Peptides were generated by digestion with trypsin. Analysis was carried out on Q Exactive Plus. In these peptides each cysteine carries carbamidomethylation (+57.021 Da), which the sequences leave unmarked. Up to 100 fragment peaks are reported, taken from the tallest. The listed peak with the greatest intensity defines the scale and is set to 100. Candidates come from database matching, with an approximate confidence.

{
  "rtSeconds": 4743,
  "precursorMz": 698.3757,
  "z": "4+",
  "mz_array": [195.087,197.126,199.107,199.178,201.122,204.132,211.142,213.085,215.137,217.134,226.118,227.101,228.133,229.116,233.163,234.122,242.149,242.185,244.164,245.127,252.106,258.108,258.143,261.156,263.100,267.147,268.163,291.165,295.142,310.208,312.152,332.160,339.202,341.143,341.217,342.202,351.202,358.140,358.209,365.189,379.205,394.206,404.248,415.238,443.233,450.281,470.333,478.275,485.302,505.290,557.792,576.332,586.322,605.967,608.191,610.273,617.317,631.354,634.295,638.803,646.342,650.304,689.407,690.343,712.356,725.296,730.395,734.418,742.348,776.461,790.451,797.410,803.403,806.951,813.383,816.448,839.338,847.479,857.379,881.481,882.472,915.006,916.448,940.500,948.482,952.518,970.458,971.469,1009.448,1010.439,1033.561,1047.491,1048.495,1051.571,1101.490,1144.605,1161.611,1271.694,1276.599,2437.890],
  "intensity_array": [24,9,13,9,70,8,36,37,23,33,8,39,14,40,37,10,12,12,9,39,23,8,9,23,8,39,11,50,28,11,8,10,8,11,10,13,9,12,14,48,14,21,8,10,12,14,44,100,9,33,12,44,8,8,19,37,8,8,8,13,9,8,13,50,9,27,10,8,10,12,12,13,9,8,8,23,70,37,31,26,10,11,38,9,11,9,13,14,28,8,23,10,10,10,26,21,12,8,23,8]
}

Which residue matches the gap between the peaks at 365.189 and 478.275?
The spacing of 113.086 matches leucine or isoleucine (L/I), whose residue mass is 113.084.

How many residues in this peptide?
26 residues.

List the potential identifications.
GHGLIPDPEMLLDLKQWGTLATISGK, probability 99%

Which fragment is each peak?
b5 = 478.275, y3 = 291.165, b7 = 690.343, b4 = 365.189, y6 = 576.332, b9 = 916.448, y9 = 847.479, y5 = 505.290, b2 = 195.087, b3 = 252.106, y10 = 1033.561, y11-17 = 1144.605, b8^2 = 394.206, a5 = 450.281, internal LLD = 342.202, y7 = 689.407, internal PEM = 358.140, y11 = 1161.611, y8 = 790.451, y9-18^2 = 415.238, b10 isotope = 1048.495, b10 = 1047.491, internal ISG = 258.143, y4 = 404.248, y2 = 204.132, y15-18^2 = 806.951, y12-18 = 1271.694